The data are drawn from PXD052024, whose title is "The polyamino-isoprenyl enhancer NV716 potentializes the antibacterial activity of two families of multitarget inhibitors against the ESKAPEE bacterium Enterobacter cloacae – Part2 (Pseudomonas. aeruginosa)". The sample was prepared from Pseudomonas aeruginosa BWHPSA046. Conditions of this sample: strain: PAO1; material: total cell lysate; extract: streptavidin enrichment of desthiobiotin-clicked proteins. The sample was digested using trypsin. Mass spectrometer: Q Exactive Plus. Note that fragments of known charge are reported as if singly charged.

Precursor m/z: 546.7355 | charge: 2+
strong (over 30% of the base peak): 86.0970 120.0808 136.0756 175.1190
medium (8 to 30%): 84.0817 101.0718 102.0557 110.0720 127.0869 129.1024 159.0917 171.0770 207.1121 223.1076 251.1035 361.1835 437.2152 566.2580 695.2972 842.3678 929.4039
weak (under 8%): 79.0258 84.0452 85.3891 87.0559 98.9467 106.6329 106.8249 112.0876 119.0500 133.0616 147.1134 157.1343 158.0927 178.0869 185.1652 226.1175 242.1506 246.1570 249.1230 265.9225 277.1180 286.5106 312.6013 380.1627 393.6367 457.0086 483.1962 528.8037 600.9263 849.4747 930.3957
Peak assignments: y1 = 175.1190 | y3 = 437.2152 | y4 = 566.2580 | y5 = 695.2972 | y6 = 842.3678 | y7 = 929.4039 | b2 = 251.1035 | y1-NH3 = 158.0927 | b3-H2O = 380.1627 | a2 = 223.1076 | int(FE-CO) = 249.1230 | int(FE) = 277.1180 | imm(E-H2O) = 84.0452 | imm(E) = 102.0557 | imm(R-NH3) = 112.0876 | imm(F) = 120.0808 | imm(Y) = 136.0756
Possible identities:
1. YSFEEFDR, 0.99
PTMs: none | Elemental formula: C50H65N11O17 | Theoretical neutral mass: 1091.4560 Da | Intensity explained: 54% | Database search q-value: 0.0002 | Neutral mass: 1091.456 Da | Order taken from the database: F6-D7